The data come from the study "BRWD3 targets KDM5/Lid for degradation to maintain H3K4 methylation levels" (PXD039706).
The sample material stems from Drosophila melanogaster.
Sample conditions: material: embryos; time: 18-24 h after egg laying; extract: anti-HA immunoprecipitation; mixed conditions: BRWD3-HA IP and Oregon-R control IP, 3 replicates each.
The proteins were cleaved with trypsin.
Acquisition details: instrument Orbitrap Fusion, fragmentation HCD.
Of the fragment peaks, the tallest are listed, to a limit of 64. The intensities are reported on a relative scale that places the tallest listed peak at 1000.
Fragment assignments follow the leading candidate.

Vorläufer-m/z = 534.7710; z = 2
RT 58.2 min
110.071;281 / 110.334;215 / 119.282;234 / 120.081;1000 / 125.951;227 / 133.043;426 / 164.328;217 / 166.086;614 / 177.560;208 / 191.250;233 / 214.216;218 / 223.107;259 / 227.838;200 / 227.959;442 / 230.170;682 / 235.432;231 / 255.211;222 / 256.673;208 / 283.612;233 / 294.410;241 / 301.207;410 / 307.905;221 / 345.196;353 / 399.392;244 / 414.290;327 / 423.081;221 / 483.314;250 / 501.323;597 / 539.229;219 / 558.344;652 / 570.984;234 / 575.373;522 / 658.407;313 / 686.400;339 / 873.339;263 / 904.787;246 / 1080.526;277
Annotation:
* 166.086 = y1 +F
* 223.107 = y2 +G
* 301.207 = b1 +[TMT6plex]-A
* 414.290 = b2 +L
* 501.323 = b3 +S
* 558.344 = b4 +G
* 686.400 = b5 +Q
* 483.314 = b3-H2O
* 658.407 = a5
* 120.081 = imm(F)
* 133.043 = imm(C(cam))
* 230.170 = intact tag
ID: [TMT6plex]-ALSGQC[Carbamidomethyl]GF, probability 99%
Error: +0.2 ppm | Cleavages seen: 7 of 7 | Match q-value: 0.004 | Source protein: Coatomer subunit beta (betaCOP, P45437) | Observed mass: 1067.527 Da | Termini: one end was not made by the enzyme | Order not shown by the fragments: none